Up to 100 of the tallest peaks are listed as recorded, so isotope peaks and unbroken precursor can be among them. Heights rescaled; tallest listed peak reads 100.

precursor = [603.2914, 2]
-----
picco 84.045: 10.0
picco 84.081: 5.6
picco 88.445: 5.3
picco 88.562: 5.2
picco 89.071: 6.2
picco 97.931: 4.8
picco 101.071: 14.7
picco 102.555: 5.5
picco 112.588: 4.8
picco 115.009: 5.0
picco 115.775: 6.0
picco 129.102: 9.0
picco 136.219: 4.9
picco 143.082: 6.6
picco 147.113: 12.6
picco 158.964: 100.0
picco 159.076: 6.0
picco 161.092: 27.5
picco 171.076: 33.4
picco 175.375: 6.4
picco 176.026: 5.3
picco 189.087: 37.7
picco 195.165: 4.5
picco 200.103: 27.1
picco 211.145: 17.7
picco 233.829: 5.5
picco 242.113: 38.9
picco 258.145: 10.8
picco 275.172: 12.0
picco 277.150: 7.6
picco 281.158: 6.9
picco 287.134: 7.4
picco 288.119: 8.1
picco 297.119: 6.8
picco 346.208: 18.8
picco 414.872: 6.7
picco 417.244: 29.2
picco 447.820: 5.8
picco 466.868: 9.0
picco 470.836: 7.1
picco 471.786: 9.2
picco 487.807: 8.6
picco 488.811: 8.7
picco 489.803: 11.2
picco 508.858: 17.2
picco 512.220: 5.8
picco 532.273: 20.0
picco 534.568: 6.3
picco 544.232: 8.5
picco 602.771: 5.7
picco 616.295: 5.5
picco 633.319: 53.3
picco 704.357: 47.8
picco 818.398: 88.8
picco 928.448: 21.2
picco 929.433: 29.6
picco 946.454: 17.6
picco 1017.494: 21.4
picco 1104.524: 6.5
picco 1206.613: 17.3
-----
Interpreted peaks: y1 +K (147.11), y2 +Q (275.17), y3 +A (346.21), y4 +A (417.24), y5 +D (532.27), y6 +T (633.32), y7 +A (704.36), y8 +N (818.40), y9 +Q (946.45), y10 +A (1017.49), y11 +S (1104.52), b2 +TS (189.09), y1-H2O (129.10), y2-NH3 (258.15), y6-NH3 (616.30), y9-H2O (928.45), y9-NH3 (929.43), b2-H2O (171.08), b3-H2O (242.11), a2 (161.09), internal AA (143.08), internal SA (159.08), internal AQ (200.10), internal SAQ (287.13), internal ATD (288.12), immonium Q-NH3 (84.05), immonium K-NH3 (84.08), immonium Q (101.07)
Rank 1: TSAQNATDAAQK
Probability correct: 0.99
Chemical formula: C47H80N16O21 | Precursor error: -0.1 ppm | Explained intensity: 65% | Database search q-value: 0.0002 | Source protein: Uncharacterized protein (NVIE_014340, A0A060HK50) | Neutral mass: 1204.568 Da | Stretches of unproven order: none

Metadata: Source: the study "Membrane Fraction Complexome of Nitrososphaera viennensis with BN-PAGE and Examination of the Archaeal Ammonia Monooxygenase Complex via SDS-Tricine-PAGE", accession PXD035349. In terms of species, the sample is from Nitrososphaera viennensis EN76. Recorded for this sample: strain: EN76; material: membrane fraction; medium: freshwater medium with ammonium chloride and pyruvate; setting: continuous bioreactor culture; extract: n-dodecyl-beta-D-maltoside solubilised membrane proteins, gel bands. Peptides were generated by digestion with trypsin. The instrument in this experiment was Q Exactive HF. The peak lists were processed by MaxQuant, which moves fragments of known charge to their 1+ m/z.